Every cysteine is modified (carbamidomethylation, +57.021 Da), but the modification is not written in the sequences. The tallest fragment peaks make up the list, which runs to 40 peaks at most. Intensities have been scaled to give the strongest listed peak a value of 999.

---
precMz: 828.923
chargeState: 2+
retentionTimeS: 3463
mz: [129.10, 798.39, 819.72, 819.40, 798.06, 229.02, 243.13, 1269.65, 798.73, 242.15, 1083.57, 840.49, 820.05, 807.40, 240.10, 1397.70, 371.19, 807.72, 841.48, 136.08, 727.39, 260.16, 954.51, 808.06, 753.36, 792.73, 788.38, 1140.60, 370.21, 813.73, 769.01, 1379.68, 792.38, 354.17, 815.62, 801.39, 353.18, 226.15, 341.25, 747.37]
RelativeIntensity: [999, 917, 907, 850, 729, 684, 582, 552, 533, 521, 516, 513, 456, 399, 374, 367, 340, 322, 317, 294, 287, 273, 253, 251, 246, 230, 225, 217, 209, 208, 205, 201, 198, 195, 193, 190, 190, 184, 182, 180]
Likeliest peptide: KVLEEQINEGEQQL
Confidence in the match: very strong, 99%
Chemical formula: C70H117N19O27
Monoisotopic mass: 1655.8366 Da
Intensity explained: 32%
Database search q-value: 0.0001
Protein: Sorting nexin-4 (SNX4, O95219)
Position in protein: 376-389
Protein's organism: Homo sapiens
Order not fixed by the main ion series: K1-L3, E4-Q6, Q13-L14
Annotation: [(260.16, "y2"), (341.25, "b3"), (727.39, "b6"), (840.49, "b7"), (954.51, "b8"), (1083.57, "b9"), (1140.60, "b10"), (1269.65, "b11"), (1397.70, "b12"), (242.15, "y2-H2O"), (243.13, "y2-NH3"), (370.21, "y3-H2O"), (371.19, "y3-NH3"), (1379.68, "b12-H2O")]

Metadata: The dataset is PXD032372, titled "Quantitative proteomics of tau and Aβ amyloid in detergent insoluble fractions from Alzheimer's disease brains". Origin (species): Homo sapiens. Sample details: material: frontal cortex; clinical group: Alzheimer's disease. The digestion used Lys-N. Recorded with HCD fragmentation (instrument: Orbitrap Eclipse).